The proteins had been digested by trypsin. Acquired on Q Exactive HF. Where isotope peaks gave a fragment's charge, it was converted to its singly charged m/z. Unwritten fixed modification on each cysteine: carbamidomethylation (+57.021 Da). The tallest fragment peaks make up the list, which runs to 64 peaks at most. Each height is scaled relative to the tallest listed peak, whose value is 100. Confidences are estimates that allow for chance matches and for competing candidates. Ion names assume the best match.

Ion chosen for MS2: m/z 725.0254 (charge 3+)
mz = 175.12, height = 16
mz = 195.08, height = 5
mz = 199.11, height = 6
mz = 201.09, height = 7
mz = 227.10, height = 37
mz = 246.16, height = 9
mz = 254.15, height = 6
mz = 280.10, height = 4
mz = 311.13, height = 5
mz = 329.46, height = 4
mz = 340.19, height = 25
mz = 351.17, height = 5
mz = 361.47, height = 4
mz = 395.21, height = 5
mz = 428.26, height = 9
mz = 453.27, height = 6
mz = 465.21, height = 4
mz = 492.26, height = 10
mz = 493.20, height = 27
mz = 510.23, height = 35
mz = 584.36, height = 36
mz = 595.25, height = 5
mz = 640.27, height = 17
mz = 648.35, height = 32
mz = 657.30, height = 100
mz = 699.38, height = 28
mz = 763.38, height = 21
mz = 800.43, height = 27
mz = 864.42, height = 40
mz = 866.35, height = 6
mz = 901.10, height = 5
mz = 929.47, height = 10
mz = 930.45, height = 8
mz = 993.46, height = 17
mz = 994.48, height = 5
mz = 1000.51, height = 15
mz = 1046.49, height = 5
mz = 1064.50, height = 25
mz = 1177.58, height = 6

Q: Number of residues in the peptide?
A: Number of residues: 20.

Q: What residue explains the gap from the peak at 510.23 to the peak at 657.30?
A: They sit 147.07 apart, and that matches phenylalanine (F) (residue mass 147.07).

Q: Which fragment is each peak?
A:
y1 +R: 175.12
y2 +A: 246.16
y4 +M(+15.99)V: 492.26
y6 +GV: 648.35
y7 +D: 763.38
y8 +T: 864.42
y9 +E: 993.46
y10 +A: 1064.50
y11 +L: 1177.58
b5: 510.23
b6 +F: 657.30
y4-64: 428.26
y7-64: 699.38
y8-64: 800.43
y9-64: 929.47
y10-64: 1000.51
y10-18: 1046.49
b5-17: 493.20
b6-17: 640.27
a3: 254.15
int(PE-28): 199.11
int(AE): 201.09
int(PE): 227.10
int(PEI): 340.19
int(PEIL): 453.27

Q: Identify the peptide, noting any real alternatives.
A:
* (-17.03)-QGLNNFPEILAETDGVM(+15.99)VAR | confident

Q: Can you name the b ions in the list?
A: b5 and b6.

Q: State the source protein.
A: Pyruvate kinase (BJF96_g1219, A0A2J8CF38), residues 258 to 277.

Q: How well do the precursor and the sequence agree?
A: The calculated value is m/z 725.0246, and the resulting error is +1.0 ppm.